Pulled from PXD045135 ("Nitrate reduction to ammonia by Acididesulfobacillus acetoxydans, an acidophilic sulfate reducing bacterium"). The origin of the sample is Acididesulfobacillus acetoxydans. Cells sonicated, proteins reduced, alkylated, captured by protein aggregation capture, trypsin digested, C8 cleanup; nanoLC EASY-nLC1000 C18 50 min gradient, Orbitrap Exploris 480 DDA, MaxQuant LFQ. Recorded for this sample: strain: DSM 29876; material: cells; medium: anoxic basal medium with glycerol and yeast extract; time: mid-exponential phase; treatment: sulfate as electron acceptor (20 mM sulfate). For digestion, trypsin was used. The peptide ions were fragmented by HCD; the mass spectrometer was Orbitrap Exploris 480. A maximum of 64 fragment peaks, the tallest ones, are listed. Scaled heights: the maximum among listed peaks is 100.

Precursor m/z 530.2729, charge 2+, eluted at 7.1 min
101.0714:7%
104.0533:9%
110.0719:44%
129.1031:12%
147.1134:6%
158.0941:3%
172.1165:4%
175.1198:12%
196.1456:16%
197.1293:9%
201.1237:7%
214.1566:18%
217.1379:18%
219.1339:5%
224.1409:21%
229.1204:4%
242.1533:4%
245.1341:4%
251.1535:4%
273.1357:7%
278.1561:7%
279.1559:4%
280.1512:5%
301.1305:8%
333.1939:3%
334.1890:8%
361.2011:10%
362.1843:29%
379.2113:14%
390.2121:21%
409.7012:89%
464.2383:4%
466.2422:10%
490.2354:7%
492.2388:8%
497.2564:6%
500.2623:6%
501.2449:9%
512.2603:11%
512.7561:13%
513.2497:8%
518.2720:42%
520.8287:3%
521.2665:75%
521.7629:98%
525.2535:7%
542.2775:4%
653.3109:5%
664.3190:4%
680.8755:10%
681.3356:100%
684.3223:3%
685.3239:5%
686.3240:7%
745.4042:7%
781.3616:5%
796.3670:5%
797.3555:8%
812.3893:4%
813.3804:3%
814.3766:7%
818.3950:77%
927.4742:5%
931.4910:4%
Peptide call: QLHYQGTGR
How sure: confident, 99%
Modified residues: none
Formula: C45H70N16O14
Mass error: +5.2 ppm
Matched intensity: 74%
Backbone bonds with an ion: 7 of 8
Protein's organism: Acididesulfobacillus acetoxydans
Precursor neutral mass: 1058.531 Da
Peptide ends: one end was not made by the enzyme
Annotated peaks: 101.0714 (a1); 110.0719 (H immonium); 158.0941 (y1-NH3); 175.1198 (y1); 214.1566 (a2); 224.1409 (b2-H2O); 242.1533 (b2); 251.1535 (int(LH)); 273.1357 (int(HY-CO)); 301.1305 (int(HY)); 333.1939 (y3); 361.2011 (b3-H2O); 362.1843 (b3-NH3); 379.2113 (b3); 390.2121 (y4); 409.7012 (y7 2+); 466.2422 (y8 2+); 500.2623 (y5-H2O); 501.2449 (y5-NH3); 518.2720 (y5); 521.2665 (prec-H2O 2+); 521.7629 (prec-NH3 2+); 525.2535 (b4-NH3); 542.2775 (b4); 653.3109 (b5-NH3); 681.3356 (y6); 818.3950 (y7)